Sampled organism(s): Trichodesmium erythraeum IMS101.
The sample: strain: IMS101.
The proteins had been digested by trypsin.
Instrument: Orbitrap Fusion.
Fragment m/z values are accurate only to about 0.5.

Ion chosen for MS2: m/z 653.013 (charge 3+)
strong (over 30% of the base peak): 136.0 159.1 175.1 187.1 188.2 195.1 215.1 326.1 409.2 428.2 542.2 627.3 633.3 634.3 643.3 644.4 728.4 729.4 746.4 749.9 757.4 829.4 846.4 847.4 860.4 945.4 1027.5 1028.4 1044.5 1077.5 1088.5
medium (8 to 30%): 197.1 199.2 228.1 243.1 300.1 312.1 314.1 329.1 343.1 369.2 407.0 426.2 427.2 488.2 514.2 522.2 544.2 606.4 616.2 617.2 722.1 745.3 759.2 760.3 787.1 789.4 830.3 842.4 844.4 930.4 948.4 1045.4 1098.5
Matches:
#1 INNYQIIAPTTWNVGPR: 99%
Modifications: none
Elemental formula: C89H137N25O25
Theoretical neutral mass: 1956.0217 Da
From protein: Hydrogen:quinone oxidoreductase (Tery_3368, Q10Z54)
Position in protein: 459-475
Species: Trichodesmium erythraeum
Residues whose order the peaks leave open: I1-N2, N3-Q5, A8-T10, G15-P16
Interpreted peaks: imm(Y) = 136.0, imm(W) = 159.1, y1 = 175.1, b2 = 228.1, y3-NH3 = 312.1, a3 = 314.1, y3 = 329.1, y4 = 428.2, b4-NH3 = 488.2, y9^2+ or b9^2+ = 514.2, y5 = 542.2, y11^2+ or b11-H2O^2+ = 606.4, b5-NH3 = 616.2, b5 = 633.3, y6 = 728.4, b6 = 746.4, y7 = 829.4, y7 isotope = 830.3, b7-NH3 = 842.4, y8 or b8 = 930.4, y9 or b9 = 1027.5, y10 = 1098.5